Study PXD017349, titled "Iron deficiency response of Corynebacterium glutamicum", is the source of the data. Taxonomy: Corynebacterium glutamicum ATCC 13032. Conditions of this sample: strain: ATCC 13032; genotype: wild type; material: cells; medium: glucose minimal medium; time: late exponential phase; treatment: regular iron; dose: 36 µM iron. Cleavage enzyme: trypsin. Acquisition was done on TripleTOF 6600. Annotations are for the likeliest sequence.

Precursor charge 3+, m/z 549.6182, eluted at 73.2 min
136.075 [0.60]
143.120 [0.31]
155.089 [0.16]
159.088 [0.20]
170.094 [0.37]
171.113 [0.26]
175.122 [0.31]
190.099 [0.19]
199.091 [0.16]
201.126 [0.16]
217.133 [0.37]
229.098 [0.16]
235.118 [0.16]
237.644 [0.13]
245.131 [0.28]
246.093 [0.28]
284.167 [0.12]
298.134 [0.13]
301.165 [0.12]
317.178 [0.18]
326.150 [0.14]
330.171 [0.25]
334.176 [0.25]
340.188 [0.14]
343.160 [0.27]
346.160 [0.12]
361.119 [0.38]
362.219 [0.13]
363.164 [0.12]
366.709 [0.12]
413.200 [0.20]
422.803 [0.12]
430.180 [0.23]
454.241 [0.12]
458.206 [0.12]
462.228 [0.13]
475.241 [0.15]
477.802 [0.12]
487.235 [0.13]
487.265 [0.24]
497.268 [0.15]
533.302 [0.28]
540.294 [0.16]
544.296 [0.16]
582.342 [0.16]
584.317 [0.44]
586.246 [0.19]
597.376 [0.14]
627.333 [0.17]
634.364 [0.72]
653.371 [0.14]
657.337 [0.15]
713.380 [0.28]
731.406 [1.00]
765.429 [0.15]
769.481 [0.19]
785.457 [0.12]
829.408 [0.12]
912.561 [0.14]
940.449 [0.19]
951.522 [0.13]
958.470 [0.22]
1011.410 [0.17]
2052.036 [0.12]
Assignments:
y5 533.302
y6 634.364
y7 731.406
y9++ 487.265
b2 246.093
b3 361.119
y7-H2O 713.380
internal-EIP 340.188
Assignment: NMDISLEIPTATSVR (prob. 90%)
Elemental formula: C69H119N19O25S | Mass error: -1.1 ppm | Intensity explained: 24% | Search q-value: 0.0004 | From protein: 2-oxoglutarate dehydrogenase E1/E2 component (odhA, Q8NRC3) | Protein's organism: Corynebacterium glutamicum | Neutral mass: 1645.833 Da